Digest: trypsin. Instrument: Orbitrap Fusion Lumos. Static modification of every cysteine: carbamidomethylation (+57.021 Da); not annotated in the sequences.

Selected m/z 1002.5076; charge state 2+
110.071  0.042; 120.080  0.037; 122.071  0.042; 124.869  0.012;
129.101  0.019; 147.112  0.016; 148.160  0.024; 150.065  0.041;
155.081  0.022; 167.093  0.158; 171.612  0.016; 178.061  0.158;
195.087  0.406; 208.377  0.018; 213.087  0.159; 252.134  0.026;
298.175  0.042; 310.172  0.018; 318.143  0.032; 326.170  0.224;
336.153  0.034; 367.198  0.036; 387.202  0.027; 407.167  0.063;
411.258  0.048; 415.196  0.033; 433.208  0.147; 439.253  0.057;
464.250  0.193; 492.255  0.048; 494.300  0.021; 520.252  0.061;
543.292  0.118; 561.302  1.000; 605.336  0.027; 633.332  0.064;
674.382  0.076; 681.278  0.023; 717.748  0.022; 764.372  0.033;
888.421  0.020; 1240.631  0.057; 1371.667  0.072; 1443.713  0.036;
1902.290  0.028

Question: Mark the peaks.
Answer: [(147.11, "y1"), (310.17, "y2"), (367.20, "y3"), (464.25, "y4"), (561.30, "y5"), (674.38, "y6"), (1240.63, "y11"), (1371.67, "y12"), (195.09, "b2"), (407.17, "b4"), (520.25, "b5"), (633.33, "b6"), (764.37, "b7"), (1443.71, "b13"), (129.10, "y1-H2O"), (167.09, "a2"), (492.26, "a5"), (605.34, "a6"), (155.08, "internal-PG"), (213.09, "internal-PD"), (252.13, "internal-PPG"), (318.14, "internal-PGY"), (326.17, "internal-PDL"), (415.20, "internal-PPGY"), (439.25, "internal-PDLI"), (110.07, "imm H"), (120.08, "imm F")]

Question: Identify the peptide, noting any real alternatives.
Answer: GHPDLIMGFNTFLPPGYK
Estimated probability: 0.99
Other contenders: nothing close

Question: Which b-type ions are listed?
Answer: b2, b4, b5, b6, b7 and b13.

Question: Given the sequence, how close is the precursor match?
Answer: Expected m/z 1002.5060; deviation +1.6 ppm.